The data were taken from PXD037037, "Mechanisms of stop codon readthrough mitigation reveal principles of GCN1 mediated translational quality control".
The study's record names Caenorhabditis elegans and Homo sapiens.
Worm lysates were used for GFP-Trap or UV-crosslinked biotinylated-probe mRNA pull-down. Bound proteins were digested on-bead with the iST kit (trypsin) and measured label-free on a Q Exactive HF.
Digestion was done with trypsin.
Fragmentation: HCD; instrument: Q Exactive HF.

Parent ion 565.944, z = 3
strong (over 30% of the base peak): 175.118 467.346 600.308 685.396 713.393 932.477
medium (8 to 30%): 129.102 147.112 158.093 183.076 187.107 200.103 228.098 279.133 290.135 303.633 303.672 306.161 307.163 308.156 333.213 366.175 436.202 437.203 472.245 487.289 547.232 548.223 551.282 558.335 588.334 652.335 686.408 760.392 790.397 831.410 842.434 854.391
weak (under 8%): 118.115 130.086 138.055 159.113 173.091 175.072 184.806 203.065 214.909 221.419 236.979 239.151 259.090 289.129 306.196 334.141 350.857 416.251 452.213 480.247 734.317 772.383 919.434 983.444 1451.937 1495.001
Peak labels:
y1 +K: 147.112
y2 +K[+58.0055]: 333.213
y3 +M[+15.9949]: 480.247
y4 +A: 551.282
y5 +T: 652.335
y7 +SD: 854.391
b6: 600.308
b7 +L: 713.393
b8 +E: 842.434
y1-18: 129.102
y1-17: 130.086
y3-64: 416.251
y4-64: 487.289
y5-64: 588.334
y7-64: 790.397
y8-64: 919.434
a7: 685.396
Best match: LRSDAGLESDTAM[+15.9949]K[+58.0055]K (75%)
Measured neutral mass: 1694.810 Da